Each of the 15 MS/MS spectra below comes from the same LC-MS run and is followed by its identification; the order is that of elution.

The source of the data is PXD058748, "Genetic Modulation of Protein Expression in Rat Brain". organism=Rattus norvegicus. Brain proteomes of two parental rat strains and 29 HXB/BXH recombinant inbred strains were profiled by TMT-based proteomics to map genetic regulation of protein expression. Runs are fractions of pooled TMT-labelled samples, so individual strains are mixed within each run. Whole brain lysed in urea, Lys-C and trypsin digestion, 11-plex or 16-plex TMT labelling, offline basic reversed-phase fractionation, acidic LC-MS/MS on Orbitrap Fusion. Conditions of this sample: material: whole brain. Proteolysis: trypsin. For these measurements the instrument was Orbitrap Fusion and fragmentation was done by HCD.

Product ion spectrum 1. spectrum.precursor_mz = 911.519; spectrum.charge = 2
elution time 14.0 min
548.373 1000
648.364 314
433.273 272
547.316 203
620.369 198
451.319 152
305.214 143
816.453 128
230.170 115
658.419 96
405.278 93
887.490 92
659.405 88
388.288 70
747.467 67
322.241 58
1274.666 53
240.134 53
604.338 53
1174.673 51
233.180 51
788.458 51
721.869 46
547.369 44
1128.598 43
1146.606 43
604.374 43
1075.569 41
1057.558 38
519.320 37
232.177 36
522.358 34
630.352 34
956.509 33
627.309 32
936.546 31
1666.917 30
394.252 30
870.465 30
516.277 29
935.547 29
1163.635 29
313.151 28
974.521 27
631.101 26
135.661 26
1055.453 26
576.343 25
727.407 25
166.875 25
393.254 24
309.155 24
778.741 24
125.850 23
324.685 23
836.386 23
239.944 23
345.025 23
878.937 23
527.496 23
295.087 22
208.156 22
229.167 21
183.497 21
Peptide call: [+304.2071]-QNTPAASTAQPK[+304.2071], 99%
Calculated mass: 1821.0242 Da
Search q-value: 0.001
Ions assigned: 451.319 y1; 548.373 y2; 747.467 y4; 935.547 y6; 1174.673 y9; 433.273 b1; 547.316 b2; 648.364 b3; 816.453 b5; 887.490 b6; 974.521 b7; 1075.569 b8; 1146.606 b9; 1274.666 b10; 658.419 y3-H2O; 659.405 y3-NH3; 630.352 b3-H2O; 727.407 b4-H2O; 870.465 b6-NH3; 956.509 b7-H2O; 1057.558 b8-H2O; 1128.598 b9-H2O; 405.278 a1; 519.320 a2; 620.369 a3; 788.458 a5; 240.134 internal PAA; 313.151 internal NTP; 305.214 cleaved tag; 936.546 y6 13C

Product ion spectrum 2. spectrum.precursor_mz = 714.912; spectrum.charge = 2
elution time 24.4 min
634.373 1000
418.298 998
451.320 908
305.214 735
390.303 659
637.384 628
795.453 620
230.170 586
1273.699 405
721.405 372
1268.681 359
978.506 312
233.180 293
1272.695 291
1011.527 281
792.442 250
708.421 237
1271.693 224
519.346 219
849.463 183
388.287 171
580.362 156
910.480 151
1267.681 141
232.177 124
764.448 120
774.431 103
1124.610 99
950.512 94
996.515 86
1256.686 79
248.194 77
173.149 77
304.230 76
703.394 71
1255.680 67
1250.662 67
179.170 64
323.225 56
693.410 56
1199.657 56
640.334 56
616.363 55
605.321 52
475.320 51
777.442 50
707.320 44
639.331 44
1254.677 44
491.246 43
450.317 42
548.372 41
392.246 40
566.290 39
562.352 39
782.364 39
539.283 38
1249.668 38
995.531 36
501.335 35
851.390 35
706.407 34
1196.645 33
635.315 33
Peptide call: [+304.2071]-LTDSAGEK[+304.2071], 99%
Calculated mass: 1427.8117 Da
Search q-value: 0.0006
Ions assigned: 451.320 y1; 580.362 y2; 637.384 y3; 708.421 y4; 795.453 y5; 910.480 y6; 1011.527 y7; 418.298 b1; 519.346 b2; 634.373 b3; 721.405 b4; 792.442 b5; 849.463 b6; 978.506 b7; 562.352 y2-H2O; 777.442 y5-H2O; 501.335 b2-H2O; 616.363 b3-H2O; 703.394 b4-H2O; 774.431 b5-H2O; 390.303 a1; 693.410 a4; 764.448 a5; 950.512 a7; 305.214 cleaved tag

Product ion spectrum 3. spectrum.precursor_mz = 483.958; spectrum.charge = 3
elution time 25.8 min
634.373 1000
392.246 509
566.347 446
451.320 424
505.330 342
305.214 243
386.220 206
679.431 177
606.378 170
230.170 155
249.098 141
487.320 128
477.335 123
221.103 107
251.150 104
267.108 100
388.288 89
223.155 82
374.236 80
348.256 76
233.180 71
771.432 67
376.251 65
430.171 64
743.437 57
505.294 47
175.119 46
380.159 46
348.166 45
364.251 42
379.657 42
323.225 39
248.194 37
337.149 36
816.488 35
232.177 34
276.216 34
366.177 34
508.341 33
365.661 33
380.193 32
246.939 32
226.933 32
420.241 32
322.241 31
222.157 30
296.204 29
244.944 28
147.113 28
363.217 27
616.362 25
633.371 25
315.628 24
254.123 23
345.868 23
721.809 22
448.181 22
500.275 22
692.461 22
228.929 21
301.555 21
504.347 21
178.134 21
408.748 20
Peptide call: [+304.2071]-SIEHLDK[+304.2071], 98%
Calculated mass: 1448.8484 Da
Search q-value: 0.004
Ions assigned: 451.320 y1; 566.347 y2; 679.431 y3; 816.488 y4; 408.748 y4 2+; 392.246 b1; 505.330 b2; 634.373 b3; 771.432 b4; 386.220 b4 2+; 500.275 b6 2+; 487.320 b2-H2O; 616.362 b3-H2O; 364.251 a1; 477.335 a2; 606.378 a3; 743.437 a4; 223.155 internal HL-CO; 249.098 internal EH-H2O; 251.150 internal HL; 267.108 internal EH; 366.177 internal HLD; 380.193 internal IEH; 305.214 cleaved tag

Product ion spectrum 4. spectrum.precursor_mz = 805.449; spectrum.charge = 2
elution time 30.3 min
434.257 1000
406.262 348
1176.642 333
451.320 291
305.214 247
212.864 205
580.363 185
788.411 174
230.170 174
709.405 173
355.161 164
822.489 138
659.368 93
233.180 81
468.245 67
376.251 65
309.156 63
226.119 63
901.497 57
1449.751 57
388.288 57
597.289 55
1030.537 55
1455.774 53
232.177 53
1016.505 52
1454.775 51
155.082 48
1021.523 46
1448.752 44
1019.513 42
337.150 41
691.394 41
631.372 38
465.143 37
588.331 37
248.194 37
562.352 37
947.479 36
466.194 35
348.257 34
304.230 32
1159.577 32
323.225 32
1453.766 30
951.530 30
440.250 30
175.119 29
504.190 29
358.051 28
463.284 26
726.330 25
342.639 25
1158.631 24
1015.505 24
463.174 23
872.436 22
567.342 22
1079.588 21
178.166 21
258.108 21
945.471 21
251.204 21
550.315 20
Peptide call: [+304.2071]-EPGAEIEEK[+304.2071], 99%
Calculated mass: 1608.8856 Da
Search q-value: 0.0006
Ions assigned: 451.320 y1; 580.363 y2; 709.405 y3; 822.489 y4; 951.530 y5; 1079.588 y7; 1176.642 y8; 434.257 b1; 588.331 b3; 659.368 b4; 788.411 b5; 901.497 b6; 1030.537 b7; 1159.577 b8; 562.352 y2-H2O; 691.394 y3-H2O; 1158.631 y8-H2O; 406.262 a1; 631.372 a4; 155.082 internal PG; 226.119 internal PGA; 258.108 internal GAE; 355.161 internal PGAE; 468.245 internal PGAEI; 597.289 internal PGAEIE; 305.214 cleaved tag

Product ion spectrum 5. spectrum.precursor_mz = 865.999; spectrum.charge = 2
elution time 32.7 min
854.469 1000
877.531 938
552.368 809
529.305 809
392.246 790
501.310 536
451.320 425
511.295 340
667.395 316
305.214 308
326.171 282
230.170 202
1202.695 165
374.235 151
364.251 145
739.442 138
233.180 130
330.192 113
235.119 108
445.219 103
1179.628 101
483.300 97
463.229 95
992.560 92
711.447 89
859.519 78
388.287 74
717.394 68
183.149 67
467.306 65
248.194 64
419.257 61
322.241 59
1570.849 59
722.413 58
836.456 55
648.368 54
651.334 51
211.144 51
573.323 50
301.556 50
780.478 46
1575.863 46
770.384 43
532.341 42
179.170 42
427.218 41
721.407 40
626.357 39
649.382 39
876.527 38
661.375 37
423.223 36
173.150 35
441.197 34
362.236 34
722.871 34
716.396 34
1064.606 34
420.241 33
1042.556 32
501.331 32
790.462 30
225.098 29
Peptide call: [+304.2071]-SHPLDPIDTK[+304.2071], 99%
Calculated mass: 1729.9860 Da
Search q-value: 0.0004
Ions assigned: 451.320 y1; 552.368 y2; 667.395 y3; 780.478 y4; 877.531 y5; 992.560 y6; 1202.695 y8; 392.246 b1; 529.305 b2; 626.357 b3; 739.442 b4; 854.469 b5; 1064.606 b7; 1179.628 b8; 649.382 y3-H2O; 859.519 y5-H2O; 661.375 y9-H2O 2+; 511.295 b2-H2O; 836.456 b5-H2O; 364.251 a1; 501.310 a2; 711.447 a4; 183.149 internal PL-CO; 211.144 internal PL; 235.119 internal HP; 326.171 internal PLD; 423.223 internal PLDP; 427.218 internal PIDT; 441.197 internal DPID; 463.229 internal HPLD; 651.334 internal PLDPID; 305.214 cleaved tag

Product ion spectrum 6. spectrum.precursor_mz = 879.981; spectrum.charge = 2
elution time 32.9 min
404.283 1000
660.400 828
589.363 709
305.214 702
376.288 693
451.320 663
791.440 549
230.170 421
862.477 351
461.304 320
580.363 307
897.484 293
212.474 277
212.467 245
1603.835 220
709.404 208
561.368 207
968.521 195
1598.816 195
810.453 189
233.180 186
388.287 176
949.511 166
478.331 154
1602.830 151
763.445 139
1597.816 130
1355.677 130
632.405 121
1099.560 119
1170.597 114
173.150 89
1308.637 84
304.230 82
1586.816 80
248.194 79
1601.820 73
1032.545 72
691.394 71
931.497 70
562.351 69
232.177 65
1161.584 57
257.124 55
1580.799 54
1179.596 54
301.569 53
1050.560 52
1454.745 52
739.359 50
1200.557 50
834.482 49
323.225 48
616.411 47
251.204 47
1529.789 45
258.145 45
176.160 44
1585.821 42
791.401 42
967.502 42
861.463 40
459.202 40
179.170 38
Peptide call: [+304.2071]-VGQAMASTEEK[+304.2071], 99%
Calculated mass: 1757.9479 Da
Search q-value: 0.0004
Ions assigned: 451.320 y1; 580.363 y2; 709.404 y3; 810.453 y4; 897.484 y5; 968.521 y6; 1099.560 y7; 1170.597 y8; 1355.677 y10; 404.283 b1; 461.304 b2; 589.363 b3; 660.400 b4; 791.440 b5; 862.477 b6; 949.511 b7; 1050.560 b8; 1179.596 b9; 1308.637 b10; 562.351 y2-H2O; 691.394 y3-H2O; 931.497 b7-H2O; 1032.545 b8-H2O; 1161.584 b9-H2O; 376.288 a1; 561.368 a3; 632.405 a4; 763.445 a5; 834.482 a6; 257.124 internal GQA; 305.214 cleaved tag

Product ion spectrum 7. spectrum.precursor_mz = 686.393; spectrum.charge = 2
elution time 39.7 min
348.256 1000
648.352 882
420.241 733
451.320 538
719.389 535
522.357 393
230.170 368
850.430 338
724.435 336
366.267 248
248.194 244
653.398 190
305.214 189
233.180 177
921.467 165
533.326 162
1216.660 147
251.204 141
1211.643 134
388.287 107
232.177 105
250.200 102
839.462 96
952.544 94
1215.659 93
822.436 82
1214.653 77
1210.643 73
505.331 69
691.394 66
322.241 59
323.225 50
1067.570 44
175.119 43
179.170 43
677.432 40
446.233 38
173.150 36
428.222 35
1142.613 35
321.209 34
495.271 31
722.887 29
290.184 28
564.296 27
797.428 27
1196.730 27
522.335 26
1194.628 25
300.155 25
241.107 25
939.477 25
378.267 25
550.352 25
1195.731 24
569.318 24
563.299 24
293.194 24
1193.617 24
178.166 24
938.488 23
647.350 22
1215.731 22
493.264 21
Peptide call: [+304.2071]-DLDAMAK[+304.2071], 99%
Calculated mass: 1370.7725 Da
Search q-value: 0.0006
Ions assigned: 451.320 y1; 522.357 y2; 653.398 y3; 724.435 y4; 839.462 y5; 952.544 y6; 420.241 b1; 533.326 b2; 648.352 b3; 719.389 b4; 850.430 b5; 921.467 b6; 822.436 y5-NH3; 505.331 a2; 691.394 a4; 300.155 internal LDA; 305.214 cleaved tag

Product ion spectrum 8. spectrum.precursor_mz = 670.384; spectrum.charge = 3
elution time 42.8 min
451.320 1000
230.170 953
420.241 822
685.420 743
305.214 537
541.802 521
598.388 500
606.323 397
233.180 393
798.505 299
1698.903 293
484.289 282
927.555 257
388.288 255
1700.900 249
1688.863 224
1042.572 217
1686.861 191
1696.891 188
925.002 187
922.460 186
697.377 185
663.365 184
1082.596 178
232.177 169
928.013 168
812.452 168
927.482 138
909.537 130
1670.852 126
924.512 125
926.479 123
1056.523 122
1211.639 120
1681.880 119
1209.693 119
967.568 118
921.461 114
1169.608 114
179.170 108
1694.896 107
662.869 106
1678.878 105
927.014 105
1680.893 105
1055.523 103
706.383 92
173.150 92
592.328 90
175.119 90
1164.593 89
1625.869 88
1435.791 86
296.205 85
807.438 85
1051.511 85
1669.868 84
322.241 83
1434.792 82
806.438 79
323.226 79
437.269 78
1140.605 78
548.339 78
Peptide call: [+304.2071]-DK[+304.2071]DDELSFK[+304.2071], 99%
Calculated mass: 2008.1299 Da
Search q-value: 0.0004
Ions assigned: 451.320 y1; 598.388 y2; 685.420 y3; 798.505 y4; 927.555 y5; 1042.572 y6; 420.241 b1; 967.568 b3; 484.289 b3 2+; 1082.596 b4; 541.802 b4 2+; 1211.639 b5; 606.323 b5 2+; 662.869 b6 2+; 706.383 b7 2+; 909.537 y5-H2O; 697.377 b7-H2O 2+; 548.339 internal K[+304.2071]D; 663.365 internal K[+304.2071]DD; 305.214 cleaved tag

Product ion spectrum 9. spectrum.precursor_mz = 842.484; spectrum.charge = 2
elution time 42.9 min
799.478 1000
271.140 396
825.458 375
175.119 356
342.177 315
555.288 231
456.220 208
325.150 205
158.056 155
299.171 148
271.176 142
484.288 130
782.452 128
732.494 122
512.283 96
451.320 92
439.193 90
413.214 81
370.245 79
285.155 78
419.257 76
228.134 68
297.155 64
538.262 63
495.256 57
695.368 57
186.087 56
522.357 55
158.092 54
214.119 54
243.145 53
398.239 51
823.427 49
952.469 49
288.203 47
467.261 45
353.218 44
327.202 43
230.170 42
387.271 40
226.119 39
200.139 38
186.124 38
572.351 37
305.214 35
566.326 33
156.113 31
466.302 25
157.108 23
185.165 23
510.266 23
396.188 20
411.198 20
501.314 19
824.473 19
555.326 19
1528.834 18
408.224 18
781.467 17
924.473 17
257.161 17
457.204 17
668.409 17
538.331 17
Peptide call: [+304.2071]-NFEQEPLAK[+304.2071], 90%
Calculated mass: 1682.9489 Da
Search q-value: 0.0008
Ions assigned: 451.320 y1; 522.357 y2; 732.494 y4; 419.257 b1; 566.326 b2; 695.368 b3; 823.427 b4; 952.469 b5; 538.331 a2; 924.473 a5; 305.214 cleaved tag

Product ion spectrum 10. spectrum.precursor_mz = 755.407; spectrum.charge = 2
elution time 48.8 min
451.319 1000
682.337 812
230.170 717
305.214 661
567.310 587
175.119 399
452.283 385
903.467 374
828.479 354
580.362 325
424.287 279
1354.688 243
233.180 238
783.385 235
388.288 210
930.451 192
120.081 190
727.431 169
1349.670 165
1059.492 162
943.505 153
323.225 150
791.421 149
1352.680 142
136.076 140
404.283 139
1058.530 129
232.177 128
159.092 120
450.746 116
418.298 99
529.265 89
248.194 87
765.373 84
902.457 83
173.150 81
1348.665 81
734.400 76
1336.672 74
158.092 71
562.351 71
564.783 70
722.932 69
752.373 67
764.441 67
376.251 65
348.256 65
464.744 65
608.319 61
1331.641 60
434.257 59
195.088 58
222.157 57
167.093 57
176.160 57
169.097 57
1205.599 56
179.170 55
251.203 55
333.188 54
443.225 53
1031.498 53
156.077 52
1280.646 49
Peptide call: [+304.2071]-FDDTFEK[+304.2071], 99%
Calculated mass: 1508.8008 Da
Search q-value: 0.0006
Ions assigned: 451.319 y1; 580.362 y2; 727.431 y3; 828.479 y4; 943.505 y5; 1058.530 y6; 452.283 b1; 567.310 b2; 682.337 b3; 783.385 b4; 930.451 b5; 1059.492 b6; 562.351 y2-H2O; 765.373 b4-H2O; 424.287 a1; 902.457 a5; 1031.498 a6; 120.081 Imm-F; 305.214 cleaved tag

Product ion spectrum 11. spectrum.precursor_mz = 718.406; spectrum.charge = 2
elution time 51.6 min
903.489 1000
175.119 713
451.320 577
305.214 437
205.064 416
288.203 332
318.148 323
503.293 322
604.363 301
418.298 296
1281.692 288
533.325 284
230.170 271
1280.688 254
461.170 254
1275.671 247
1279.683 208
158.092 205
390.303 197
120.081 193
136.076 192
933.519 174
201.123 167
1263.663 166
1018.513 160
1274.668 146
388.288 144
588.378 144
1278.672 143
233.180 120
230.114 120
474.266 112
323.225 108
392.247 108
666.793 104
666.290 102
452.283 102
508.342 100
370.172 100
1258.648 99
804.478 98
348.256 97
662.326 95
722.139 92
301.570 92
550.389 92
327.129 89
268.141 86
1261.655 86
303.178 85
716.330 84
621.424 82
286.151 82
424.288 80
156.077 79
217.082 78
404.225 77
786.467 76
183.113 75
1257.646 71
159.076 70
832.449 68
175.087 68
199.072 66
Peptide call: [+304.2071]-IDALSEVTQR, 99%
Calculated mass: 1434.8003 Da
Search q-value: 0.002
Ions assigned: 175.119 y1; 303.178 y2; 404.225 y3; 503.293 y4; 832.449 y7; 903.489 y8; 1018.513 y9; 418.298 b1; 533.325 b2; 604.363 b3; 804.478 b5; 933.519 b6; 158.092 y1-NH3; 286.151 y2-NH3; 786.467 b5-H2O; 390.303 a1; 305.214 cleaved tag

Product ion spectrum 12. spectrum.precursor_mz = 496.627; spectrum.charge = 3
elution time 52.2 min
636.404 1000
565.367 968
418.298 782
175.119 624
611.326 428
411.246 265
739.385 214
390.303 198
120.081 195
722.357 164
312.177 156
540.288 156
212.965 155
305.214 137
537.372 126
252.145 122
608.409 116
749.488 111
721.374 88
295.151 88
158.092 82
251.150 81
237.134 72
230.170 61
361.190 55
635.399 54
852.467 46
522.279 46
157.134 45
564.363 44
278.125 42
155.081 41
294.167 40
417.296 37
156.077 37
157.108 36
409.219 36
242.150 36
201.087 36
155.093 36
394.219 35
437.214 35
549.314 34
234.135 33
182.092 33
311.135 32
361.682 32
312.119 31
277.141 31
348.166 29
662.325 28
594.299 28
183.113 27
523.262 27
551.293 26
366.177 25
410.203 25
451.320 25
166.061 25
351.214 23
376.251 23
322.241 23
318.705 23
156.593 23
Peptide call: [+304.2071]-LFALQAEVHR, 99%
Calculated mass: 1486.8581 Da
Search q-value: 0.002
Ions assigned: 175.119 y1; 312.177 y2; 156.593 y2 2+; 411.246 y3; 540.288 y4; 611.326 y5; 739.385 y6; 852.467 y7; 418.298 b1; 565.367 b2; 636.404 b3; 749.488 b4; 157.108 y1-H2O; 158.092 y1-NH3; 294.167 y2-H2O; 295.151 y2-NH3; 394.219 y3-NH3; 522.279 y4-H2O; 523.262 y4-NH3; 594.299 y5-NH3; 721.374 y6-H2O; 722.357 y6-NH3; 361.190 y6-H2O 2+; 361.682 y6-NH3 2+; 390.303 a1; 537.372 a2; 608.409 a3; 201.087 internal AE; 237.134 internal VH; 242.150 internal LQ; 348.166 internal EVH-H2O; 366.177 internal EVH; 437.214 internal AEVH; 120.081 Imm-F; 305.214 cleaved tag

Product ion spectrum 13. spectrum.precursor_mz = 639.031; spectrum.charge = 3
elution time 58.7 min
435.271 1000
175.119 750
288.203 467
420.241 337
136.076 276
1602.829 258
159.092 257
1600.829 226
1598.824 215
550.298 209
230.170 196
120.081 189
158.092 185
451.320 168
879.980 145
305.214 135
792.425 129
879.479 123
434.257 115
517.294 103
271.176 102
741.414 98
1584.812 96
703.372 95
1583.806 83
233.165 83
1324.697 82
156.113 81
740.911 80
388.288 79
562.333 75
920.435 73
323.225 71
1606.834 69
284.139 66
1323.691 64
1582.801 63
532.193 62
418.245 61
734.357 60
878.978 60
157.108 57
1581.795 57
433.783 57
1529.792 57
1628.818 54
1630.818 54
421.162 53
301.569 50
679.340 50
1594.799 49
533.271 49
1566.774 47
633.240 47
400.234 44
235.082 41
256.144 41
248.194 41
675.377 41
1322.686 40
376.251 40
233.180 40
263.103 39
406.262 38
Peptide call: [+304.2071]-EK[+304.2071]QELEDFLR, 99%
Calculated mass: 1914.0708 Da
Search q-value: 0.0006
Ions assigned: 175.119 y1; 288.203 y2; 435.271 y3; 550.298 y4; 679.340 y5; 792.425 y6; 741.414 y9 2+; 434.257 b1; 433.783 b2 2+; 562.333 b4 2+; 740.911 b7 2+; 157.108 y1-H2O; 158.092 y1-NH3; 271.176 y2-NH3; 418.245 y3-NH3; 533.271 y4-NH3; 406.262 a1; 263.103 internal DF; 120.081 Imm-F; 305.214 cleaved tag

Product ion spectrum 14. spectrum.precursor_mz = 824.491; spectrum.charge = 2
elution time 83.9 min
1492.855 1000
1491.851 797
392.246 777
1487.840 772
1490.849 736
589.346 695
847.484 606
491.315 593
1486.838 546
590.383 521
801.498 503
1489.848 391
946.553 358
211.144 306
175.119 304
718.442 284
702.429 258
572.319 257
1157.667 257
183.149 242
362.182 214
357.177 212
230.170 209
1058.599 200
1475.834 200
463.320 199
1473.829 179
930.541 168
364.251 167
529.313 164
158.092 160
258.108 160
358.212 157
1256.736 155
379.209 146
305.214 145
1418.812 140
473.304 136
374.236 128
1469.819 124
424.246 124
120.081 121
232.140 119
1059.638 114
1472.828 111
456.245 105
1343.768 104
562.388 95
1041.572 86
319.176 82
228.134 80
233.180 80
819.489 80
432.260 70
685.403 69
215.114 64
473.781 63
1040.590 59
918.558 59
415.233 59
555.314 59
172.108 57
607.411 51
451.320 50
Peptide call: [+304.2071]-SVVQEVLPLFGR, 99%
Calculated mass: 1646.9680 Da
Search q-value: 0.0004
Ions assigned: 175.119 y1; 232.140 y2; 379.209 y3; 589.346 y5; 702.429 y6; 801.498 y7; 930.541 y8; 1058.599 y9; 1157.667 y10; 1256.736 y11; 392.246 b1; 491.315 b2; 590.383 b3; 718.442 b4; 847.484 b5; 946.553 b6; 1059.638 b7; 158.092 y1-NH3; 215.114 y2-NH3; 362.182 y3-NH3; 572.319 y5-NH3; 685.403 y6-NH3; 1040.590 y9-H2O; 1041.572 y9-NH3; 473.304 b2-H2O; 364.251 a1; 463.320 a2; 562.388 a3; 819.489 a5; 918.558 a6; 183.149 internal LP-CO; 211.144 internal LP; 228.134 internal VQ; 258.108 internal QE; 357.177 internal VQE; 358.212 internal PLF; 415.233 internal PLFG; 456.245 internal VVQE; 120.081 Imm-F; 305.214 cleaved tag

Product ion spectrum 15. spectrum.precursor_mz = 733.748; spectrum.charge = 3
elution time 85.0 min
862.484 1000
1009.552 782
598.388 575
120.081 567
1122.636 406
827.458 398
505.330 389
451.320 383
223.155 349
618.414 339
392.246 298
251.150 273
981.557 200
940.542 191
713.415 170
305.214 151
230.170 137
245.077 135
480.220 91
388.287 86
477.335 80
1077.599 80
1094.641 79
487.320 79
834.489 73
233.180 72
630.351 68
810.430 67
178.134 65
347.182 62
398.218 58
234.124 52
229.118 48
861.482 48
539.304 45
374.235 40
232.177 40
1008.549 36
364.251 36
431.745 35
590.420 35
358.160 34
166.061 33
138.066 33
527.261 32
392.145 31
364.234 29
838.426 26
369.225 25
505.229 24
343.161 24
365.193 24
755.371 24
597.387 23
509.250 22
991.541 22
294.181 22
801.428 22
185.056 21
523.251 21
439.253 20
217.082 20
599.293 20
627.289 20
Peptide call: [+304.2071]-SIIDEFLHINDFK[+304.2071], 99%
Calculated mass: 2198.2233 Da
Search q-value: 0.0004
Ions assigned: 451.320 y1; 598.388 y2; 713.415 y3; 827.458 y4; 940.542 y5; 1077.599 y6; 539.304 y6 2+; 392.246 b1; 505.330 b2; 618.414 b3; 862.484 b5; 1009.552 b6; 1122.636 b7; 630.351 b8 2+; 801.428 b11 2+; 810.430 y4-NH3; 487.320 b2-H2O; 991.541 b6-H2O; 364.251 a1; 477.335 a2; 590.420 a3; 834.489 a5; 981.557 a6; 1094.641 a7; 217.082 internal DE-CO; 223.155 internal LH-CO; 229.118 internal ID; 245.077 internal DE; 251.150 internal LH; 343.161 internal IND; 358.160 internal IDE; 364.234 internal LHI; 365.193 internal HIN; 392.145 internal DEF; 398.218 internal FLH; 480.220 internal HIND; 505.229 internal IDEF; 527.261 internal EFLH; 120.081 Imm-F; 305.214 cleaved tag